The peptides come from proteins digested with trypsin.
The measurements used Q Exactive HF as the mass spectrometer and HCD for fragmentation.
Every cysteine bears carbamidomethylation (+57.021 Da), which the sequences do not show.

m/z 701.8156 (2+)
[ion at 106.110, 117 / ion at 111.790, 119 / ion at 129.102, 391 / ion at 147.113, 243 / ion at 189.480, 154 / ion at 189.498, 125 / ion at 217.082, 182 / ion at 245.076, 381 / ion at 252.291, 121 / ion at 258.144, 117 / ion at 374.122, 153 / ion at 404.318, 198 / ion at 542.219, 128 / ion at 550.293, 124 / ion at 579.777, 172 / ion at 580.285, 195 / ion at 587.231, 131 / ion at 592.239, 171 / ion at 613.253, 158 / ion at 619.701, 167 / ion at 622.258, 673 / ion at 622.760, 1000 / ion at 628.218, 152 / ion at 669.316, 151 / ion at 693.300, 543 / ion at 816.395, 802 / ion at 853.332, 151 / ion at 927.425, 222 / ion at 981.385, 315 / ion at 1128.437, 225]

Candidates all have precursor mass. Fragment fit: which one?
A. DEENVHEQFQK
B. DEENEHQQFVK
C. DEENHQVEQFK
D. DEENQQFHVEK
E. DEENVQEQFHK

DEENVHEQFQK, labeled A.

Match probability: 99%
Interpreted peaks:
ion	m/z
y1	147.113
y4	550.293
y6	816.395
y9 2+	579.777
b2	245.076
b3	374.122
b5	587.231
b7	853.332
b8	981.385
b9	1128.437
y1-H2O	129.102
y2-NH3	258.144
a2	217.082
precursor-NH3 2+	693.300